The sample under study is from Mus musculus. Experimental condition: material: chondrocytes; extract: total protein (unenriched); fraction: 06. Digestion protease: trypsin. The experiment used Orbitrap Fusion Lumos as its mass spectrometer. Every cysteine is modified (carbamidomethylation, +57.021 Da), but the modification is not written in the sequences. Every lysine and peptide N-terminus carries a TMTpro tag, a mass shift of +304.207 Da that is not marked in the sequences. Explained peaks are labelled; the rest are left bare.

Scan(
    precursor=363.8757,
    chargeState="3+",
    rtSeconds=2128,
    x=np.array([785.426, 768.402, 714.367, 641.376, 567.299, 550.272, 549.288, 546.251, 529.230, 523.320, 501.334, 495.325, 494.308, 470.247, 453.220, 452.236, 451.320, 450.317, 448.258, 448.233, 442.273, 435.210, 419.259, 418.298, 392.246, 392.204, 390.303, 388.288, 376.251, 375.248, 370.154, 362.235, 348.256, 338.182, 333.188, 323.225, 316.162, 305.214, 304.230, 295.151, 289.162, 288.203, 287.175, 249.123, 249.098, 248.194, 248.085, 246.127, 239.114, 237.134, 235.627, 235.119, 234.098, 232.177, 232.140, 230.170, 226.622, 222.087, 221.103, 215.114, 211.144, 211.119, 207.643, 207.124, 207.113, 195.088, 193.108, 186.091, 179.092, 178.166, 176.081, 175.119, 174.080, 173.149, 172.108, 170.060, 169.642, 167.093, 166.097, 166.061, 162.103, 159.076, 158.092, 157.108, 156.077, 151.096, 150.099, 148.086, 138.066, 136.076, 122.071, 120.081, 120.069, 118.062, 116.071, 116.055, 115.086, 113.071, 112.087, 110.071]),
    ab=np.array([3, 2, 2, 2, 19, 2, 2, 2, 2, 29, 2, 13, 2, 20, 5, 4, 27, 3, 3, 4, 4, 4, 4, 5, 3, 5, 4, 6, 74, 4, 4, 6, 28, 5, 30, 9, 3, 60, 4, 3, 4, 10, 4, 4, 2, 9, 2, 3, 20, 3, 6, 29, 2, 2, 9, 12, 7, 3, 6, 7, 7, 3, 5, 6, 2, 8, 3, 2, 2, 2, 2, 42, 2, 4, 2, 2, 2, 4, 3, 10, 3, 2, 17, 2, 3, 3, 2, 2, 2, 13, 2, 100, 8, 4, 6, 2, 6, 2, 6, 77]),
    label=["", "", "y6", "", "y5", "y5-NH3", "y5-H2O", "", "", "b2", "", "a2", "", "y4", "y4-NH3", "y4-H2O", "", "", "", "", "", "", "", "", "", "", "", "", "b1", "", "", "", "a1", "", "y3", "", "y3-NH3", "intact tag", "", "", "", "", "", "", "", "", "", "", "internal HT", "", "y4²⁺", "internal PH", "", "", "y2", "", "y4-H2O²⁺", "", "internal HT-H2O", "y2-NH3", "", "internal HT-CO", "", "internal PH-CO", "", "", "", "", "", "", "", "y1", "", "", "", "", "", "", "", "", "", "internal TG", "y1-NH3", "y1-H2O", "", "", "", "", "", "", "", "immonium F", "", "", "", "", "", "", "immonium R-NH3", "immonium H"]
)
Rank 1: AFPHTGR, 0.99
Mods: only the fixed ones | Chemical formula: C43[13C]7H77N13[15N]2O12 | Monoisotopic mass: 1088.6052 Da | Precursor error: +0.1 ppm | Bond coverage: 6 of 6 | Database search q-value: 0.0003 | Source protein: Disks large-associated protein 5 (Dlgap5, Q8K4R9) | Position in protein: 144-150 | Neutral mass: 1088.605 Da